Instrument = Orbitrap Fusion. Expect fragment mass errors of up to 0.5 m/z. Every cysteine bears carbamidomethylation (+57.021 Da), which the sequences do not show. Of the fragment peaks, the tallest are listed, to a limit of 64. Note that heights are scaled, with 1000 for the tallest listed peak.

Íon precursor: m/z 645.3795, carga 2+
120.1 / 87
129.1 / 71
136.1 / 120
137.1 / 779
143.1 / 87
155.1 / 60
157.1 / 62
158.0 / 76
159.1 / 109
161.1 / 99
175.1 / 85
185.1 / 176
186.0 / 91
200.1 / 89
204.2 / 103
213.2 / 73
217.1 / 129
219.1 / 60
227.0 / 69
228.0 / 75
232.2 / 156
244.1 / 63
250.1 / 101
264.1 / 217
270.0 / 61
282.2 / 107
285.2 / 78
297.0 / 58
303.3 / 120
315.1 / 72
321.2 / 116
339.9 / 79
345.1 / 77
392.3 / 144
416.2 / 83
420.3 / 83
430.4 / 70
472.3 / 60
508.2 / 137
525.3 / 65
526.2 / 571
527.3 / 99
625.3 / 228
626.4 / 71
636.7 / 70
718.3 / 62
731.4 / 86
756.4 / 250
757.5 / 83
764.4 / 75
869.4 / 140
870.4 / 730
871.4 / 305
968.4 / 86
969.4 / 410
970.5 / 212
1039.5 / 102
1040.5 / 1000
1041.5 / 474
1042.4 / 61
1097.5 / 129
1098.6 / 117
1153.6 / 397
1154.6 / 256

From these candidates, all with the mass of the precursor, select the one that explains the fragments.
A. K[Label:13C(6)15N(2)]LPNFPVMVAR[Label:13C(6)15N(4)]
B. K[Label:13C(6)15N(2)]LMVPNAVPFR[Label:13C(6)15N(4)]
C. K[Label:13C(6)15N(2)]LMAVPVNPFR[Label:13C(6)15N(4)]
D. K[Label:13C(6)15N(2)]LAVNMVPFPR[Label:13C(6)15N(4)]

The answer is D, K[Label:13C(6)15N(2)]LAVNMVPFPR[Label:13C(6)15N(4)]. Count of matched b and y ions: 5 for A, 4 for B, 5 for C and 13 for D.

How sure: 0.99
Labelled peaks: 185.1: y1 +R[Label:13C(6)15N(4)], 282.2: y2 +P, 526.2: y4 +PF, 625.3: y5 +V, 756.4: y6 +M, 870.4: y7 +N, 969.4: y8 +V, 1040.5: y9 +A, 1153.6: y10 +L, 250.1: b2 +K[Label:13C(6)15N(2)]L, 321.2: b3 +A, 420.3: b4 +V, 764.4: b7 +NMV, 264.1: y2-H2O, 508.2: y4-H2O, 232.2: b2-H2O, 303.3: b3-H2O, 392.3: a4, 120.1: immonium F, 527.3: y4 M+1, 626.4: y5 M+1, 757.5: y6 M+1, 871.4: y7 M+1, 970.5: y8 M+1, 1041.5: y9 M+1, 1154.6: y10 M+1